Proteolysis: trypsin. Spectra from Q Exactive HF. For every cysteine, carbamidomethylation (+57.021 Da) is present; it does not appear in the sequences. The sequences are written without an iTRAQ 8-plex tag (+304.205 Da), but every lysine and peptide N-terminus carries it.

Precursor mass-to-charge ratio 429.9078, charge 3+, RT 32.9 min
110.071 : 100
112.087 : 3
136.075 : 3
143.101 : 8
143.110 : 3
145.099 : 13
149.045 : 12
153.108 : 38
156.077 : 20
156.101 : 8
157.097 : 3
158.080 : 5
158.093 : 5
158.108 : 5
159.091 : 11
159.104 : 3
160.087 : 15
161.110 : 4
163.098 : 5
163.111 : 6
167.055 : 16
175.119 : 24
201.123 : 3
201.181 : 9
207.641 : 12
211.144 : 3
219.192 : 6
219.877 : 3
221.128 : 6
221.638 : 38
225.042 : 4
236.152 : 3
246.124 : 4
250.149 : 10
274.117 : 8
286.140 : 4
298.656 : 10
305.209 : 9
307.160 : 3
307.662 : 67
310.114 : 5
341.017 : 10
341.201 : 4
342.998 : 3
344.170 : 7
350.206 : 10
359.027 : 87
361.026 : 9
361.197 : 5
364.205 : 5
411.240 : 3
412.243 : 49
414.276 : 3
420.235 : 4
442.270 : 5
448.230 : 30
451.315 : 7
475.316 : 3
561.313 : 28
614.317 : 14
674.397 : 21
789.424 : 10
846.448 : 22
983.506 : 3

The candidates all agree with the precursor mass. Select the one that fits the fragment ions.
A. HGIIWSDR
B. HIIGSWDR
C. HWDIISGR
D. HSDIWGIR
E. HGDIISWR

It is E, HGDIISWR.

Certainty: high, 99%
Fragment assignments: 175.119 = y1; 361.197 = y2; 448.230 = y3; 561.313 = y4; 674.397 = y5; 789.424 = y6; 846.448 = y7; 442.270 = b1; 221.638 = b1 2+; 250.149 = b2 2+; 614.317 = b3; 307.662 = b3 2+; 364.205 = b4 2+; 158.093 = y1-NH3; 344.170 = y2-NH3; 298.656 = b3-H2O 2+; 414.276 = a1; 201.123 = int IS; 246.124 = int SW-CO; 274.117 = int SW; 286.140 = int GDI; 110.071 = imm. H; 112.087 = imm. R-NH3; 159.091 = imm. W; 305.209 = whole tag